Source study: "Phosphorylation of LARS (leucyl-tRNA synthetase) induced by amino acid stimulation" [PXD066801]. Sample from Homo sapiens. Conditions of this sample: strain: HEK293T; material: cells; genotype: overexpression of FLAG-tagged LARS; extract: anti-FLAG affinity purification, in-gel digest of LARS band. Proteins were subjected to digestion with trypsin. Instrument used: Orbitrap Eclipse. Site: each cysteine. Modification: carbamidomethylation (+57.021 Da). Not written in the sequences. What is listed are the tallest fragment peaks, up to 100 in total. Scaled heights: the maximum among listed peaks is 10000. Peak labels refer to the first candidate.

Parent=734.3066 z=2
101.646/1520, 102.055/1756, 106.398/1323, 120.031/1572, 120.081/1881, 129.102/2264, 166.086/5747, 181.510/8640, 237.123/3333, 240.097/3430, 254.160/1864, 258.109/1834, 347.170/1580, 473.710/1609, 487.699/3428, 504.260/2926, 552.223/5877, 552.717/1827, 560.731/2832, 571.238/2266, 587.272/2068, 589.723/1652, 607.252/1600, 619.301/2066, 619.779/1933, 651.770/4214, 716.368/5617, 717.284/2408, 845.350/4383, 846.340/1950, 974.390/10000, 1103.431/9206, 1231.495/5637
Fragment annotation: 974.39 -> b8 | 1103.43 -> b9 | 552.22 -> b9++ | 166.09 -> y1 | 1231.50 -> b10 | 845.35 -> b7 | 651.77 -> b11++ | 240.10 -> int. EQ-H2O | 487.70 -> b8++ | 237.12 -> y2 | 120.08 -> imm. F | 254.16 -> b2 | 258.11 -> int. EQ | 102.06 -> imm. E | 607.25 -> b10-H2O++ | 347.17 -> y3-H2O
Top hit: RPAEDM[Oxidation]EEEQAF
Certainty: 0.99
Lower-ranked matches: none in contention
Precursor error: +0.2 ppm; Explained intensity: 60%; Protein's organism: Homo sapiens; Termini: one end was not made by the enzyme